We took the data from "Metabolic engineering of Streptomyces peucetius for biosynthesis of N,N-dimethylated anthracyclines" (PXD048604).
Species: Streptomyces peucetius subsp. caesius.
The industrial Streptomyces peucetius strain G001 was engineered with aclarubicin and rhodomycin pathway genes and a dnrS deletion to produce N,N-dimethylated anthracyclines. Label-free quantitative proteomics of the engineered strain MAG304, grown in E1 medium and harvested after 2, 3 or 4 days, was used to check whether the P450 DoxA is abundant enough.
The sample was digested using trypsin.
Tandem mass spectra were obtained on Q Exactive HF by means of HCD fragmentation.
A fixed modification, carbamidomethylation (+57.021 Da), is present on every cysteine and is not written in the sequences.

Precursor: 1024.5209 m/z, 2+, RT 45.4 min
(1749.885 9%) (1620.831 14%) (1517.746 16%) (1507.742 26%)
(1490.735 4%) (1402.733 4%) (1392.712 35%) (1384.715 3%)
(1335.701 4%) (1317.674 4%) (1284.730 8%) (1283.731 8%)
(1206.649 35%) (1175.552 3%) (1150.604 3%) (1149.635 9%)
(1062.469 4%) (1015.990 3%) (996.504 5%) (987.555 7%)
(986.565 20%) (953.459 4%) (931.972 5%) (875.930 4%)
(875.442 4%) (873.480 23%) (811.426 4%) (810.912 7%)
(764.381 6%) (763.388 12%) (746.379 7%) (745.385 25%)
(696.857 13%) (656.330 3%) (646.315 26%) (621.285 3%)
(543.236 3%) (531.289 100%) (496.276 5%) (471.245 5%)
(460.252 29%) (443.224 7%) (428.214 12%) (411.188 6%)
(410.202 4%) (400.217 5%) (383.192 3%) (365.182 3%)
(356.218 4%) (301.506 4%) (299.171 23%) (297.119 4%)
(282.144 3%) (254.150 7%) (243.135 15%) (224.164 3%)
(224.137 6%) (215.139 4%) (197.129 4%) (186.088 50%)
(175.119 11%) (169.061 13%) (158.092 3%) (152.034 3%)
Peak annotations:
| m/z | ion |
|---|---|
| 531.289 | y5 |
| 186.088 | b2 |
| 1392.712 | y13 |
| 1206.649 | y11 |
| 460.252 | y4 |
| 646.315 | y6 |
| 1507.742 | y14 |
| 745.385 | y7 |
| 299.171 | b3 |
| 873.480 | y8 |
| 986.565 | y9 |
| 1517.746 | b14 |
| 243.135 | int LE |
| 1620.831 | y15 |
| 169.061 | b2-17 |
| 696.857 | y13^2 |
| 428.214 | b4 |
| 175.119 | y1 |
| 1149.635 | y10 |
| 1749.885 | y16 |
| 810.912 | y15^2 |
| 443.224 | y4-17 |
| 411.188 | b4-17 |
| 471.245 | int LELD |
| 931.972 | y17^2 |
| 400.217 | a4 |
| 356.218 | int LEL |
| 1335.701 | y12 |
| 1062.469 | b10 |
| 215.139 | int LE-28 |
| 1490.735 | y14-17 |
| 1402.733 | b13 |
| 875.442 | y16^2 |
| 1317.674 | y12-18 |
| 410.202 | b4-18 |
| 383.192 | int VDAP |
| 158.092 | a2 |
| 1175.552 | b11 |
| 656.330 | b6 |
| 282.144 | b3-17 |
| 1384.715 | b13-18 |
Suggested sequence: GQLELDGEGYLKVDAPSTR
Est. probability: 99%
Alternatives: none
PTMs: none; Matched intensity: 84%; Bonds covered: 15 of 18; Source protein: Thioredoxin reductase (trxB, A0ABY6I8M1); Position in protein: 250-268; Taxon: Streptomyces peucetius; Order taken from the database: G1-Q2, P16-T18